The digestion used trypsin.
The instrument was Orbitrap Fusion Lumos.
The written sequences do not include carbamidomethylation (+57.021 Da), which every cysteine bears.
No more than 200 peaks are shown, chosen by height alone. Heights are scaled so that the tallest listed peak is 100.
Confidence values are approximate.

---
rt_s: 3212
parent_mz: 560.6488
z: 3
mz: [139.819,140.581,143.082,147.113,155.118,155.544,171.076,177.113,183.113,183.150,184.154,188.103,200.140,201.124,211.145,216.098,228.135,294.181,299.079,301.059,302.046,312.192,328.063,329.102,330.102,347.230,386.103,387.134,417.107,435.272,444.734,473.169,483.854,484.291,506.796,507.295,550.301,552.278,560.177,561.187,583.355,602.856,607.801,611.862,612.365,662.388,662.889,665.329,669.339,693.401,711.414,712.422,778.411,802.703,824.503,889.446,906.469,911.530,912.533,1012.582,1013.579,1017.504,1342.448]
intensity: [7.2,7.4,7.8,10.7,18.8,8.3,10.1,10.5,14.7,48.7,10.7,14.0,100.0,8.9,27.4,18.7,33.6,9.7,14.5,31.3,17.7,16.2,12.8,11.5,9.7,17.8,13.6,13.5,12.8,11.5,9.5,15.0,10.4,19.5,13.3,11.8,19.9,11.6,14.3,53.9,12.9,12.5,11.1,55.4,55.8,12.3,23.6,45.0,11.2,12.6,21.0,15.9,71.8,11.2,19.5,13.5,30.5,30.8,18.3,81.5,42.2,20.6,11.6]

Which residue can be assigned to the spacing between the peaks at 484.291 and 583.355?
They sit 99.064 apart, and that matches valine (V) (residue mass 99.068).

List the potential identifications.
1. NLETPITSIQVHTVK [0.99]

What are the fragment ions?
| m/z | ion |
|---|---|
| 200.140 | a2 |
| 1012.582 | y9 |
| 612.365 | y11 2+ isotope |
| 611.862 | y11 2+ |
| 1013.579 | y9 isotope |
| 228.135 | b2 |
| 911.530 | y8 |
| 711.414 | y6 |
| 824.503 | y7 |
| 484.291 | y4 |
| 912.533 | y8 isotope |
| 347.230 | y3 |
| 312.192 | internal-TPI |
| 712.422 | y6 isotope |
| 506.796 | y9 2+ |
| 583.355 | y5 |
| 693.401 | y6-H2O |
| 602.856 | y11-H2O 2+ |
| 662.388 | y12 2+ |
| 507.295 | y9 2+ isotope |
| 147.113 | y1 |
| 294.181 | internal-TPI-H2O |
Probable second peptide in the scan: NTQIDDFIR (2+, m/z 561.28): b2 216.098, y3 435.272, y4 550.301, y5 665.329, y6 778.411, y7 906.469